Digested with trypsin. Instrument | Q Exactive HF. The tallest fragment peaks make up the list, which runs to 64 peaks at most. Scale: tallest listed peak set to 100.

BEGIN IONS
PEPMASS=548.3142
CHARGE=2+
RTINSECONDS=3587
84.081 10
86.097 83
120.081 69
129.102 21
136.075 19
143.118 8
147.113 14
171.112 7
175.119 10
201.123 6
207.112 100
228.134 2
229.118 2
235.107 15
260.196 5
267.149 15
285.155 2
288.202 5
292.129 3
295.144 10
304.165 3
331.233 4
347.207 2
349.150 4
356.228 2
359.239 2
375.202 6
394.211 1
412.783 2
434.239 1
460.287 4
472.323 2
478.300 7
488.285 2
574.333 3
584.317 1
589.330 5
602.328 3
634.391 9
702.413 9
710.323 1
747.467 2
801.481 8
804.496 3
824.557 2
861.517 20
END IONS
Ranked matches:
#1 FFVLETIAR (prob. 0.99)
Formula: C53H82N12O13 | Precursor error: +1.3 ppm | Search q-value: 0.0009 | Precursor neutral mass: 1094.614 Da
Marked peaks:
86.097	immonium L/I
120.081	immonium F
175.119	y1
267.149	a2
295.144	b2
359.239	y3
394.211	b3
460.287	y4
589.330	y5
702.413	y6
801.481	y7